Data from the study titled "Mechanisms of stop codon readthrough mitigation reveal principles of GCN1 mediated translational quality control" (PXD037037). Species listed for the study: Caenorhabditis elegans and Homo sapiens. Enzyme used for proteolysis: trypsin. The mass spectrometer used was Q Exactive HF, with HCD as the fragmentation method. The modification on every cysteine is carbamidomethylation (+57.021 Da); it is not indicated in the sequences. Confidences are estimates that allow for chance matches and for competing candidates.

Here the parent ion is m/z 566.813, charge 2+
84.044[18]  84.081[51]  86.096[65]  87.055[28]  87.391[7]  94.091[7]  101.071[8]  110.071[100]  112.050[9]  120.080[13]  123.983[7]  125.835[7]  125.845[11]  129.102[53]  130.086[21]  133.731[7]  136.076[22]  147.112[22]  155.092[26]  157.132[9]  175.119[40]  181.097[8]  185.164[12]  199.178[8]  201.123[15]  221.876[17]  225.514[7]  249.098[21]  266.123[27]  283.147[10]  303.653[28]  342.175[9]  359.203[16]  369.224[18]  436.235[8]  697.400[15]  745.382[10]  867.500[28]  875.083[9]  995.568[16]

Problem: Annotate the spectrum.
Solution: 110.071 (imm. H) | 86.096 (imm. L/I) | 175.119 (y1+) | 867.500 (y9+) | 266.123 (b2+) | 249.098 (b2-NH3+) | 84.044 (imm. Q-NH3) | 369.224 (y3+) | 995.568 (y10+) | 697.400 (y7+) | 436.235 (b4+) | 101.071 (imm. Q)

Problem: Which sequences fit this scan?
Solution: {"HQGLGGTLPPR": "confident"}

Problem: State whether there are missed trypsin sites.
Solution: Missed sites: 0.

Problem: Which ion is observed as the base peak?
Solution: That's imm. H at m/z 110.071, in other words the immonium ion of histidine.